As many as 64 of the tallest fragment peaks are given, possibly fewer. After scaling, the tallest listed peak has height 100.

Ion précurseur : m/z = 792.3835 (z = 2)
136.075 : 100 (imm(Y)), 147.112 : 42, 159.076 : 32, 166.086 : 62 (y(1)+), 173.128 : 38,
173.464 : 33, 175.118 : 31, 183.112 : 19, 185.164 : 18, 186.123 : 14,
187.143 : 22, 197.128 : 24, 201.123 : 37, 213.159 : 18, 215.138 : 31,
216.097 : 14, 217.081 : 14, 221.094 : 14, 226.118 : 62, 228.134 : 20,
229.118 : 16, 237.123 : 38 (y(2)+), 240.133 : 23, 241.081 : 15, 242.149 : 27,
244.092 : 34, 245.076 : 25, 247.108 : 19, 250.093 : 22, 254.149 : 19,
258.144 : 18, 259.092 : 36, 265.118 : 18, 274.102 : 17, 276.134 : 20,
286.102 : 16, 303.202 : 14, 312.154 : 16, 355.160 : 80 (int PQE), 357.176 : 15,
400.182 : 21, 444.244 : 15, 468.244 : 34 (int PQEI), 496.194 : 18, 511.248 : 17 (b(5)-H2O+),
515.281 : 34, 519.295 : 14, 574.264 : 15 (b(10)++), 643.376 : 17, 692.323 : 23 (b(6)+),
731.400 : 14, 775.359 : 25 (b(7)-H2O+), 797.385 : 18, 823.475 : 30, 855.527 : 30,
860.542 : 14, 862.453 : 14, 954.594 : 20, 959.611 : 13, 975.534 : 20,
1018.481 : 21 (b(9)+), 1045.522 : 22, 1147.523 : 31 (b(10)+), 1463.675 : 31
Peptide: VGDKEYTPQEISAF
ID confidence: 85%
Alternative assignments: -
Formula: C71H106N16O25
Monoisotopic mass: 1582.7515 Da
Error: +0.6 ppm
Matched intensity: 27%
Bonds covered: 5 of 13
Residues whose order the peaks leave open: V1-Y6, T7-Q9, I11-S12

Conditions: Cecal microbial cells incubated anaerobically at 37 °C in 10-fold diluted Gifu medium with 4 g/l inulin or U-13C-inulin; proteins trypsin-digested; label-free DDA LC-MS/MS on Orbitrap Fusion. The peptides result from digestion with trypsin. The instrument in this experiment was Orbitrap Fusion; ions were fragmented by HCD.